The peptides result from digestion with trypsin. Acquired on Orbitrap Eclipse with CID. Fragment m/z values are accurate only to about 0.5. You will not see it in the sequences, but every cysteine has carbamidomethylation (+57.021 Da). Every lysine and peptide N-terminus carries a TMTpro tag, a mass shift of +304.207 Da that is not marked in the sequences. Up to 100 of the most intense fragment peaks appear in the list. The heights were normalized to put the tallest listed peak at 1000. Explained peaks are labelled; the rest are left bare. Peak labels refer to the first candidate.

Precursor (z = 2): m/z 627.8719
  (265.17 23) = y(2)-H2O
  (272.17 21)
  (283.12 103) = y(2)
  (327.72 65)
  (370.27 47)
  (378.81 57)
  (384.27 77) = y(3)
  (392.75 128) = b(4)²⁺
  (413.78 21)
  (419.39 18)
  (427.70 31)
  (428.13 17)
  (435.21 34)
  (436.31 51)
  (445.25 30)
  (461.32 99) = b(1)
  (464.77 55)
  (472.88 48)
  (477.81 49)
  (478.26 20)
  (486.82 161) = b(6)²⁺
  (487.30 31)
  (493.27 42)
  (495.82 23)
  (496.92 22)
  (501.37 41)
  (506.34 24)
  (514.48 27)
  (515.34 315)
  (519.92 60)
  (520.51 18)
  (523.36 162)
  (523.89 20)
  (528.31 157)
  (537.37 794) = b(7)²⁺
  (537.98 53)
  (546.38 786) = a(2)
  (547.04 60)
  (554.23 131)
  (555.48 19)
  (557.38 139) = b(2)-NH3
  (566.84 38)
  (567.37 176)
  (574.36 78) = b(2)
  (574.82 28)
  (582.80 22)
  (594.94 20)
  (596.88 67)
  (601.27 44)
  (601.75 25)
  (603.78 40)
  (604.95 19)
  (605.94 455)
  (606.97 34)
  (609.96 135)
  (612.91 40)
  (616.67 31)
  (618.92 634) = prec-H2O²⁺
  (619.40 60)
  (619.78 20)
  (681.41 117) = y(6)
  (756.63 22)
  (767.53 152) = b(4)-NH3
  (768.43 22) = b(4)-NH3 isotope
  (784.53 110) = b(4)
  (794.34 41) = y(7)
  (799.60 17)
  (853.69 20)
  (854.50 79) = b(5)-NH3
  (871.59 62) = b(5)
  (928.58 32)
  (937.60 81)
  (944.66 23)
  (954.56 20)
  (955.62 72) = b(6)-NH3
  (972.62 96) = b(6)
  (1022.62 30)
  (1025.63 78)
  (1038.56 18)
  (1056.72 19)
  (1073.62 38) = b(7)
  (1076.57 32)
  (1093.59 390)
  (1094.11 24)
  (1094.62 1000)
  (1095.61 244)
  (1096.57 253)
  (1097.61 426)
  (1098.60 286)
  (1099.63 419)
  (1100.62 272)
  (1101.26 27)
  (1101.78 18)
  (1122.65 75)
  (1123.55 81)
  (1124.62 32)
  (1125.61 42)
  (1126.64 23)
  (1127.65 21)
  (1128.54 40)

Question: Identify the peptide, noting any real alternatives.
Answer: RLPLSTTY
Match probability: 98%

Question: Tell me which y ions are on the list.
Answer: y2, y3, y6 and y7.

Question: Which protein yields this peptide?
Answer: Alkaline serine exoprotease A (KY5_0516c, A0A291Q224), residues 149 to 156.